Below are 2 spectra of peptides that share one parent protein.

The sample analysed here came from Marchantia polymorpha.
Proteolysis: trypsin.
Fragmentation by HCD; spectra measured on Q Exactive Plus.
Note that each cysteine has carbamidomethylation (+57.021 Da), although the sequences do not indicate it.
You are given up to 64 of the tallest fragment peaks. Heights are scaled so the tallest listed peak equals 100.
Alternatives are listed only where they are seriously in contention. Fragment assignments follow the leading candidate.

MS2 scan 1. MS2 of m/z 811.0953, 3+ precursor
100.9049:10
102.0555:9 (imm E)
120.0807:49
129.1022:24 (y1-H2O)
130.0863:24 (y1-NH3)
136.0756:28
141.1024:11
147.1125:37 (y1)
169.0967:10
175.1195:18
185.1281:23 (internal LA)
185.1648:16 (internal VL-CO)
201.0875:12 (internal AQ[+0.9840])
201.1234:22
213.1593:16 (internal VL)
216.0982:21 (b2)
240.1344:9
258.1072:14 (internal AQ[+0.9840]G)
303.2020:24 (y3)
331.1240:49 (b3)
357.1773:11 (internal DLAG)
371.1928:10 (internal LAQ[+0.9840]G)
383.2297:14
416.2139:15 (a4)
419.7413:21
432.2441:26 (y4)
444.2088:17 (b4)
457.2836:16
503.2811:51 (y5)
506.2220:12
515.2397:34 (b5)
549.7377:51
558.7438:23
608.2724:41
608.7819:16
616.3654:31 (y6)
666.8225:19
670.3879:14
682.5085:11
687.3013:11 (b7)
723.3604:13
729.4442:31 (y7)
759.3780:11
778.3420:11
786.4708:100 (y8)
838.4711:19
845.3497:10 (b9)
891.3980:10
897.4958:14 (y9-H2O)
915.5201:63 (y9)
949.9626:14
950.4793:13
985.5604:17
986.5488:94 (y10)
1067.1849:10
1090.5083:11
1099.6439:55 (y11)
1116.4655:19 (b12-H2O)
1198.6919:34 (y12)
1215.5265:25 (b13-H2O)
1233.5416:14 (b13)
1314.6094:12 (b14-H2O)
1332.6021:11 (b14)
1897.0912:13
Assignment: TNDLAGDGTTTSVVLAQ[+0.9840]GLIAEGVK (90%)

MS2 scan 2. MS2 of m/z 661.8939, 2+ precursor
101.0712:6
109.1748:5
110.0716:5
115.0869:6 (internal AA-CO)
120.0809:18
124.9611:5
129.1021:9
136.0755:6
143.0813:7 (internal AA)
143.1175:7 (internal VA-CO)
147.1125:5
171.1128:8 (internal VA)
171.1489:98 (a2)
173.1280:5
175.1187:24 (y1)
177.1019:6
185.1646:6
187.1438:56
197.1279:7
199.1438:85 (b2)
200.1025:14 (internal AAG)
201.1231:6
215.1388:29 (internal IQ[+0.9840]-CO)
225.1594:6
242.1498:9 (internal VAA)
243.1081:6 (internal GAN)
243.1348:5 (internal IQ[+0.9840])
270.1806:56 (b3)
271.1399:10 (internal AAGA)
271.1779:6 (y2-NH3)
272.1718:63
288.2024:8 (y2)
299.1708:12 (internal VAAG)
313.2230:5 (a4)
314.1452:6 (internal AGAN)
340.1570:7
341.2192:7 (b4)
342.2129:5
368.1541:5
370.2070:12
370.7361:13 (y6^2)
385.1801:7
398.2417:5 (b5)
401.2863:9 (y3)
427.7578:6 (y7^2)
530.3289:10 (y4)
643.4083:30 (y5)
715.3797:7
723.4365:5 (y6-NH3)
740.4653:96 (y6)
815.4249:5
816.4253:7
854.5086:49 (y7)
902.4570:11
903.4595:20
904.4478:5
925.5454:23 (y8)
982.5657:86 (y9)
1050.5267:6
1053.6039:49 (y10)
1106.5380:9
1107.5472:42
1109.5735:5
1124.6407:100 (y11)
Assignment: VVAAGANPIQ[+0.9840]IIR (99%)

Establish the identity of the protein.
RuBisCO large subunit-binding protein subunit beta, chloroplastic (AXG93_3040s1370, A0A176VZV5).

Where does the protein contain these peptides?
TNDLAGDGTTTSVVLAQGLIAEGVK (149-173), VVAAGANPIQIIR (174-186).

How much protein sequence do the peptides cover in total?
They cover 38 of 613 residues (6%).